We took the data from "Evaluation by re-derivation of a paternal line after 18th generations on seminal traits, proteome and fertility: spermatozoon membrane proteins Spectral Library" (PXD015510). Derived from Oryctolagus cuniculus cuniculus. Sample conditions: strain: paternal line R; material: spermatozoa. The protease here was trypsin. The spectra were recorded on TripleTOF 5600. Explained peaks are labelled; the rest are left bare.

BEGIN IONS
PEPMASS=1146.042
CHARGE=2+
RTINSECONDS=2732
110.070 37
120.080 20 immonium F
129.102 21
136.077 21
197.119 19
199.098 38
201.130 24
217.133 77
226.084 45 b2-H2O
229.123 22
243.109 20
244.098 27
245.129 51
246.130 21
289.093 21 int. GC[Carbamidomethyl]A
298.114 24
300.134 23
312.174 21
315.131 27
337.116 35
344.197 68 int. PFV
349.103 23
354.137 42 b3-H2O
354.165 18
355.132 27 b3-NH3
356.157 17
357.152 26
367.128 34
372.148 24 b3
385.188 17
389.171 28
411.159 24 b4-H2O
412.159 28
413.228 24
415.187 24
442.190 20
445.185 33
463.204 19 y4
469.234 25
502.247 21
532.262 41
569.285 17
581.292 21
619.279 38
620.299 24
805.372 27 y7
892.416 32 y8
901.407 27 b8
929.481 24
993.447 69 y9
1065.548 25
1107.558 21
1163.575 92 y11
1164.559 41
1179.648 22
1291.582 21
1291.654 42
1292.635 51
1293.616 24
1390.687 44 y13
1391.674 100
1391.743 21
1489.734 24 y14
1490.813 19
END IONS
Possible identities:
1. ENQGEPFVVQGITSWGVGC[Carbamidomethyl]AR [0.90]
Chemical formula: C99H151N29O32S; Calculated mass: 2290.0801 Da; Matched intensity: 30%; Bonds covered: 8 of 20; Species: Oryctolagus cuniculus; Order taken from the database: E1-Q3, G4-F7, V9-Q10, G11-I12, W15-V17, G18-R21